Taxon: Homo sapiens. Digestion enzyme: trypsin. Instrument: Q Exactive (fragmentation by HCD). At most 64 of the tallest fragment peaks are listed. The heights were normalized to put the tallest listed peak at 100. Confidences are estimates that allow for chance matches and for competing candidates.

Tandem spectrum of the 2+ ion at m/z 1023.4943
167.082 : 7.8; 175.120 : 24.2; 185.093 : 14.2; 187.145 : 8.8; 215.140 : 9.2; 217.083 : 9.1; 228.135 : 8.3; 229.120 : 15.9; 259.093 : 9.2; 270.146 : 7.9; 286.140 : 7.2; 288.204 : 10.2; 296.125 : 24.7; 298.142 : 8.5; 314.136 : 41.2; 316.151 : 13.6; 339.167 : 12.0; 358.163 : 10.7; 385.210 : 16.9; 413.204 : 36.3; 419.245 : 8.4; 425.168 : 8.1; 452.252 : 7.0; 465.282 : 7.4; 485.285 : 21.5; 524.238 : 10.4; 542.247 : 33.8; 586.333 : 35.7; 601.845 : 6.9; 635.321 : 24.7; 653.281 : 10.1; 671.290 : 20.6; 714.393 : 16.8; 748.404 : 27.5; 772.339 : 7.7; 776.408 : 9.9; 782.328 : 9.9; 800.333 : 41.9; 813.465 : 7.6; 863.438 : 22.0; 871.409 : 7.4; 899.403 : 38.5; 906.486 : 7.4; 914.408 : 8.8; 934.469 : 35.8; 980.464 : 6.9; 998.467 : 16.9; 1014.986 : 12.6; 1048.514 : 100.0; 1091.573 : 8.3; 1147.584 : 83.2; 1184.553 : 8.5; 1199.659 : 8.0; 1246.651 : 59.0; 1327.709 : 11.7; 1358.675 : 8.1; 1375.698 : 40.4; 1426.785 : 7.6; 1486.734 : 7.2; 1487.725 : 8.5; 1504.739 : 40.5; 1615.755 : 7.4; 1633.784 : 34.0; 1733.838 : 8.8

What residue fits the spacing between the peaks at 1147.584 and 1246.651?
The spacing comes out at 99.067. That corresponds to valine (V), residue mass 99.068.

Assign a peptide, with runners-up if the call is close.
{"PSEVEEEVVNADISEMLR": 0.99}

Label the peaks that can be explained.
1048.514 y9, 1147.584 y10, 1246.651 y11, 800.333 b7, 314.136 b3, 1504.739 y13, 1375.698 y12, 899.403 b8, 413.204 b4, 934.469 y8, 1633.784 y14, 542.247 b5, 748.404 y6, 635.321 y5, 296.125 b3-H2O, 175.120 y1, 863.438 y7, 671.290 b6, 998.467 b9, 385.210 a4, 229.120 int EV, 185.093 b2, 316.151 int SEV, 1014.986 precursor-NH3²⁺, 358.163 int EVE, 524.238 b5-H2O, 288.204 y2, 653.281 b6-H2O, 782.328 b7-H2O, 259.093 int EE, 217.083 int SE, 298.142 int SEV-H2O, 1487.725 y13-H2O+i, 419.245 y3, 1358.675 y12-NH3, 167.082 b2-H2O, 772.339 a7, 871.409 a8, 286.140 a3, 1486.734 y13-H2O, 980.464 b9-H2O

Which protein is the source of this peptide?
UV-stimulated scaffold protein A (UVSSA, Q2YD98), residues 533 to 550.

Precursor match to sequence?
Calculated m/z 1023.4884 implies an error of +5.7 ppm.